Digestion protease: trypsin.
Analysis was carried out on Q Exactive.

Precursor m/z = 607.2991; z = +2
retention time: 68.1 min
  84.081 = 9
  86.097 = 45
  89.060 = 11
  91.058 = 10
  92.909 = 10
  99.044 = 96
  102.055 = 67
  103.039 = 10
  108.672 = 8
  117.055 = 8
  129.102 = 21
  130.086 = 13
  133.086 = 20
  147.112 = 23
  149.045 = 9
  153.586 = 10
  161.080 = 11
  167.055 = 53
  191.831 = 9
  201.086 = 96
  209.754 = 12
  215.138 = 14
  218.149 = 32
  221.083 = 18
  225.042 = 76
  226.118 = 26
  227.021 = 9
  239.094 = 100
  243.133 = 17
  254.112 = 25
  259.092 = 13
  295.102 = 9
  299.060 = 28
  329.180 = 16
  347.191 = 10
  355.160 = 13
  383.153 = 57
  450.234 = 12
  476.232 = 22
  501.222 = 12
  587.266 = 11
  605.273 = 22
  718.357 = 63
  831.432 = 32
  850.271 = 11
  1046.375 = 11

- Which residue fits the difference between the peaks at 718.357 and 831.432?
  Observed 113.075, residue mass 113.084, matched to leucine or isoleucine (L/I).

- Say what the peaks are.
  y1 +K at 147.11, y2 +A at 218.15, y3 +E at 347.19, y4 +E at 476.23, y5 +E at 605.27, y6 +L at 718.36, y7 +I at 831.43, b3 +[Gln->pyro-Glu]-QAA at 254.11, b4 +E at 383.15, y1-H2O at 129.10, y1-NH3 at 130.09, y3-H2O at 329.18, y5-H2O at 587.27, a3 at 226.12, a4 at 355.16, imm. K-NH3 at 84.08, imm. L/I at 86.10, imm. E at 102.06

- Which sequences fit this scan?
  - [Gln->pyro-Glu]-QAAEILEEEAK	very high

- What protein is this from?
  Small ribosomal subunit protein uS2 (rpsB, A0A0K2GB56), residues 75 to 85.

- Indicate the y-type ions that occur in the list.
  y1, y2, y3, y4, y5, y6 and y7.